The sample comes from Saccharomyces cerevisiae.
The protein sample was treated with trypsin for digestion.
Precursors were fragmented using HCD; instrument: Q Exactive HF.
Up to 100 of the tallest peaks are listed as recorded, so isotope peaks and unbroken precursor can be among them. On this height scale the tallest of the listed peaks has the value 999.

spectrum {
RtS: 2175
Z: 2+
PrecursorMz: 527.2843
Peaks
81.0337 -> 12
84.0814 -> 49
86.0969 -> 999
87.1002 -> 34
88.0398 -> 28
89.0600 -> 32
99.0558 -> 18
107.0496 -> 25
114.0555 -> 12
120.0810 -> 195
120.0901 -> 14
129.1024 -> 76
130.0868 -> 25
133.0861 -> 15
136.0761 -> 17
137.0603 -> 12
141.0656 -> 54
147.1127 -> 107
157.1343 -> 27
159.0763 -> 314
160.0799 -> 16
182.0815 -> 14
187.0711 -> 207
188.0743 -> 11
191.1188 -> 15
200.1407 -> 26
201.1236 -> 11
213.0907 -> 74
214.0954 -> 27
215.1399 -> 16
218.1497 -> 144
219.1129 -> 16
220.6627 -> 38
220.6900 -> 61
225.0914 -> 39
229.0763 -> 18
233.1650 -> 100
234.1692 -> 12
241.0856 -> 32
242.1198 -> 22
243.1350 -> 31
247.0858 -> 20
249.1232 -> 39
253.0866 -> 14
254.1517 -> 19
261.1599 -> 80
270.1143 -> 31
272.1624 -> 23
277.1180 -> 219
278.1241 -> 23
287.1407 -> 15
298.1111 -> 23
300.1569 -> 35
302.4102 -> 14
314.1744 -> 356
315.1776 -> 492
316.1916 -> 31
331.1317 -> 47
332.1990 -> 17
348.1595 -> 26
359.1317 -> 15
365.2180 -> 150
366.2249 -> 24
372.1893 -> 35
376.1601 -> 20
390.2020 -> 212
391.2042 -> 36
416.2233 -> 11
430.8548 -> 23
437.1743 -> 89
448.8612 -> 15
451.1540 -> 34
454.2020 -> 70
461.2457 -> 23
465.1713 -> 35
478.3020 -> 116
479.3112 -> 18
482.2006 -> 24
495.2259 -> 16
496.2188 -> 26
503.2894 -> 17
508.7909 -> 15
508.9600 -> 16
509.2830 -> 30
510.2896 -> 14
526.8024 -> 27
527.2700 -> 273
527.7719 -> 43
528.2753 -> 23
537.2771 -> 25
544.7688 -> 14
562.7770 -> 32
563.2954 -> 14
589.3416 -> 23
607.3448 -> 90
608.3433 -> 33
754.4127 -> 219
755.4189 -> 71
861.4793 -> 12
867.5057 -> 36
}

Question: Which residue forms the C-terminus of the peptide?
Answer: Lysine, i.e. K.

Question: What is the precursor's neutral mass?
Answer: The neutral mass is 1052.554 Da, from (m/z − 1.00728) × 2.

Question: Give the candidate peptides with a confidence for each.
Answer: DAIFELFAK
Confidence: secure

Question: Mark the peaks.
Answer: immonium K-NH3 (84.0814), immonium L/I (86.0969), immonium L/I isotope (87.1002), a1+ (88.0398), immonium F (120.0810), y1-H2O+ (129.1024), y1-NH3+ (130.0868), y1+ (147.1127), a2+ (159.0763), a2+ isotope (160.0799), b2+ (187.0711), b2+ isotope (188.0743), internal FA-CO (191.1188), y2-H2O+ (200.1407), y2-NH3+ (201.1236), internal EL-CO (215.1399), y2+ (218.1497), internal FA (219.1129), internal IF-CO (233.1650), internal IF-CO isotope (234.1692), internal EL (243.1350), internal FE-CO (249.1232), internal IF (261.1599), a3+ (272.1624), internal FE (277.1180), internal FE isotope (278.1241), b3+ (300.1569), internal AIF (332.1990), y3+ (365.2180), y3+ isotope (366.2249), internal IFE-H2O (372.1893), internal IFE (390.2020), internal IFE isotope (391.2042), y4+ (478.3020), internal IFEL (503.2894), y5+ (607.3448), y5+ isotope (608.3433), y6+ (754.4127), y6+ isotope (755.4189)

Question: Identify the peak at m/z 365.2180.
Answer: mz=365.2180; ion=y3+; description=the last 3 residues (FAK), charge 1+

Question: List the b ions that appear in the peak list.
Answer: b2 and b3.

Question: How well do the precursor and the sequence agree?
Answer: Calculation gives m/z 527.2844, hence an error of -0.2 ppm.